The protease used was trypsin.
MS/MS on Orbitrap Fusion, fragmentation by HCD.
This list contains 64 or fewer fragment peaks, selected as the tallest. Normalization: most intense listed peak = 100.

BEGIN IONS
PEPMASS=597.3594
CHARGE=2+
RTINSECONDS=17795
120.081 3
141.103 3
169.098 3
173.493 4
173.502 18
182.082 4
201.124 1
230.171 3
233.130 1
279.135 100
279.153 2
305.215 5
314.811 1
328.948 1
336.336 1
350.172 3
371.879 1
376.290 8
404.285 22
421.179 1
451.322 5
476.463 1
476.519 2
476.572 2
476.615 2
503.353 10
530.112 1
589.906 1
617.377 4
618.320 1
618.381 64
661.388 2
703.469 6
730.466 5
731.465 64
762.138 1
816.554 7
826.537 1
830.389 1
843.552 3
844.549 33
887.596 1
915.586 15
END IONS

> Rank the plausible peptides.
(tmtpro)-VVDLLAPY
Posterior probability: 99%

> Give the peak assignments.
y1+ (182.082), y2+ (279.135), y3+ (350.172), b1+ (404.285), b2+ (503.353), b3+ (618.381), b4+ (731.465), b5+ (844.549), b6+ (915.586), b5-H2O+ (826.537), a1+ (376.290), a4+ (703.469), a5+ (816.554), a6+ (887.596), internal AP-CO (141.103), internal AP (169.098), intact tag (305.215)

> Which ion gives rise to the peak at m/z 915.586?
Peak at m/z 915.586, assigned b6+: the first 6 residues (VVDLLA), charge 1+.